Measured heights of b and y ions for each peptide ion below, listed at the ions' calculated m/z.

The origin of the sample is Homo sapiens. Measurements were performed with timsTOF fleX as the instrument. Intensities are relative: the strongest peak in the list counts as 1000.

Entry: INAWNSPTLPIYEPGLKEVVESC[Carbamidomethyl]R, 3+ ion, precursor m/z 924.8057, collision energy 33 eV
> <228.134, 105> (b2)
> <485.251, 593> (b4)
> <599.294, 860> (b5)
> <686.326, 918> (b6)
> <878.404, 512> (y7)
> <888.453, 349> (y15(2+))
> <997.510, 1000> (b9)
> <1044.046, 768> (y18(2+))
> <1087.562, 779> (y19(2+))
> <1144.583, 314> (y20(2+))
> <1237.623, 500> (y21(2+))
> <1273.141, 291> (y22(2+))

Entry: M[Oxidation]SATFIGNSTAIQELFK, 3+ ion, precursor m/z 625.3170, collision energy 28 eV
> <407.159, 365> (b4)
> <475.271, 517> (y8(2+))
> <554.228, 449> (b5)
> <575.809, 1000> (y10(2+))
> <664.366, 297> (y5)
> <667.312, 322> (b6)
> <777.451, 407> (y6)
> <838.376, 432> (b8)
> <848.488, 263> (y7)
> <949.535, 322> (y8)
> <1036.567, 280> (y9)
> <1097.493, 466> (b11)
> <1210.577, 161> (b12)

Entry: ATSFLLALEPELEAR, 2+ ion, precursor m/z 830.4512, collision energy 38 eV
> <407.193, 266> (b4)
> <488.283, 148> (y4)
> <520.277, 209> (b5)
> <617.325, 155> (y5)
> <633.361, 354> (b6)
> <704.398, 323> (b7)
> <714.378, 980> (y6)
> <817.482, 118> (b8)
> <843.421, 1000> (y7)
> <946.524, 162> (b9)
> <956.505, 202> (y8)
> <1027.542, 444> (y9)
> <1140.626, 263> (y10)
> <1253.710, 104> (y11)
> <1414.746, 121> (b13)

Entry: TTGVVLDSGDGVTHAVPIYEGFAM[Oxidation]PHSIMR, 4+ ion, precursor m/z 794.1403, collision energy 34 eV
> <359.193, 525> (b4)
> <444.215, 202> (y7(2+))
> <458.261, 616> (b5)
> <506.276, 444> (y4)
> <553.268, 596> (y9(2+))
> <571.345, 465> (b6)
> <740.387, 616> (y6)
> <830.425, 394> (b9)
> <832.900, 1000> (y14(2+))
> <887.423, 505> (y7)
> <958.460, 344> (y8)
> <986.482, 556> (y17(2+))
> <1291.592, 525> (y11)
> <1408.181, 91> (y26(2+))
> <1454.656, 283> (y12)